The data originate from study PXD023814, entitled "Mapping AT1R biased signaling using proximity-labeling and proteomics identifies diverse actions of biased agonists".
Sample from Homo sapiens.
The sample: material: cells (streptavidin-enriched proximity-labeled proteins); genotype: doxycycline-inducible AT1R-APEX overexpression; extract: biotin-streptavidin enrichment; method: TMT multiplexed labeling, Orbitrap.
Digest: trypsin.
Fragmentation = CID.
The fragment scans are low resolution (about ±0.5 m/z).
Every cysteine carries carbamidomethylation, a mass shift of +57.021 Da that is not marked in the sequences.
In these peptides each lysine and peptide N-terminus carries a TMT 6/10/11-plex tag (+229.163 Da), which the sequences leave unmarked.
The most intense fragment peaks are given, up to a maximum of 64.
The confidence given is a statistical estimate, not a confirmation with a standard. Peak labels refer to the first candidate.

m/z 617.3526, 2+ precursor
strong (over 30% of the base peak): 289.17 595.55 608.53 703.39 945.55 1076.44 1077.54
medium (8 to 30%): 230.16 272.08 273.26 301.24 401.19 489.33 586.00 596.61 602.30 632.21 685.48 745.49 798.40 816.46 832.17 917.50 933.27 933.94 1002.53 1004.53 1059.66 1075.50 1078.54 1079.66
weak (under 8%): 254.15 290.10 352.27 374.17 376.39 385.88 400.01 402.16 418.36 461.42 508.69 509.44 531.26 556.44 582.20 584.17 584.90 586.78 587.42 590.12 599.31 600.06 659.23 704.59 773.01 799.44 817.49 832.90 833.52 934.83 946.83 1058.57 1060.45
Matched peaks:
289.17,y3
531.26,y5
632.21,y6
745.49,y7
301.24,b1
489.33,b3
602.30,b4
703.39,b5
816.46,b6
945.55,b7
1002.53,b8
1059.66,b9
272.08,y3-NH3
401.19,y4-NH3
685.48,b5-H2O
798.40,b6-H2O
273.26,a1
374.17,a2
917.50,a7
608.53,p-H2O²⁺
704.59,b5 M+1
799.44,b6-H2O M+1
817.49,b6 M+1
Sequence: ATSLTLEGGR (confidence 99%)
Molecular formula: C49[13C]4H93N14[15N]O18
Calculated mass: 1232.6928 Da
Bond coverage: 8 of 9
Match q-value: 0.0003
Protein match: Ubiquitin carboxyl-terminal hydrolase 32 (USP32, Q8NFA0)
Protein's organism: Homo sapiens
Neutral mass: 1232.691 Da
Order not fixed by the main ion series: T2-S3